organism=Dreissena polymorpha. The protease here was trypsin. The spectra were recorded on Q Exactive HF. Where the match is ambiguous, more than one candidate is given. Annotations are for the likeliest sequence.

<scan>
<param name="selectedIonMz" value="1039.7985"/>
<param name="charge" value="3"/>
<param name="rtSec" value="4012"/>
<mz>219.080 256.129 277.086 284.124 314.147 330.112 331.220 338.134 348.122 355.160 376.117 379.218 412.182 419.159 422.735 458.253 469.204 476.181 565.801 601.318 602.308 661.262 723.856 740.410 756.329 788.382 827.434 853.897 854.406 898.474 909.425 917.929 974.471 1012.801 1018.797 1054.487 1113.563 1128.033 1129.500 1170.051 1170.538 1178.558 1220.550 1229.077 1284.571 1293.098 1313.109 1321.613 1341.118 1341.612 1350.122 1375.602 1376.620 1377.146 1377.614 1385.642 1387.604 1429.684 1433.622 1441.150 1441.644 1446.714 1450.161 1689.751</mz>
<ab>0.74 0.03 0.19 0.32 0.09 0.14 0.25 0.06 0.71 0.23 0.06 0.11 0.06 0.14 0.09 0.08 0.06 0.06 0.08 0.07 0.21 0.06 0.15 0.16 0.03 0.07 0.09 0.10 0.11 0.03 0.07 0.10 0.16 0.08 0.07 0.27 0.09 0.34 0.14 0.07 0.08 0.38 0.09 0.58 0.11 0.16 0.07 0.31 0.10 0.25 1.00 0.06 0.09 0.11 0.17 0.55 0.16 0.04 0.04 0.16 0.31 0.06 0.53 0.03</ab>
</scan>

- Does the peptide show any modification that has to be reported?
  Yes. The peptide carries the following: oxidation on M2 and carbamidomethylation on C11.

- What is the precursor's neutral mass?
  It comes to 3116.374 Da, via (m/z − 1.00728) × 3.

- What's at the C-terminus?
  Arginine, i.e. R.

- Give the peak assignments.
  331.220 = y2+ +RR; 379.218 = y6++; 422.735 = y7++ +S; 458.253 = y8++ +A; 565.801 = y10++ +SQ; 601.318 = y11++ +A; 1446.714 = y13+ +NM; 723.856 = y13++; 788.382 = y14++ +E; 853.897 = y15++ +M; 917.929 = y16++ +Q; 974.471 = y17++ +L; 1054.487 = y18++ +C[+57.0215]; 1229.077 = y21++ +TTF; 1293.098 = y22++ +Q; 1321.613 = y23++ +G; 1350.122 = y24++ +G; 1385.642 = y25++ +A; 1450.161 = y26++ +E; 219.080 = b2+ +AM[+15.9949]; 348.122 = b3+ +E; 419.159 = b4+ +A; 476.181 = b5+ +G; 661.262 = b7+ +GQ; 740.410 = y6-NH3+; 827.434 = y7-NH3+; 898.474 = y8-NH3+; 1113.563 = y10-NH3+; 1429.684 = y13-NH3+; 909.425 = y16-NH3++; 1220.550 = y21-NH3++; 1341.118 = y24-H2O++; 1341.612 = y24-NH3++; 1441.150 = y26-H2O++; 1441.644 = y26-NH3++; 284.124 = b3-CH4SO+; 330.112 = b3-H2O+; 355.160 = b4-CH4SO+; 412.182 = b5-CH4SO+; 469.204 = b6-CH4SO+; 256.129 = internal ASP; 277.086 = internal M[+15.9949]E; 314.147 = internal AGGQ; 854.406 = y15++ iso1

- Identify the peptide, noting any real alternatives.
  AM[+15.9949]EAGGQTTFC[+57.0215]LQMENMASQASPSIERR
How sure: 99%

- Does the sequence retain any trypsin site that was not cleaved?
  1 (after R27).

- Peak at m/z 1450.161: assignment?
  The peak at m/z 1450.161 is y26++: the last 26 residues (EAGGQTTFCLQMENMASQASPSIERR), charge 2+.

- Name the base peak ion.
  mz=1350.122; ion=y24++; description=the last 24 residues (GGQTTFCLQMENMASQASPSIERR), charge 2+

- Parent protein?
  Uncharacterized protein (DPMN_108185, A0A9D4K8L4), residues 4 to 31.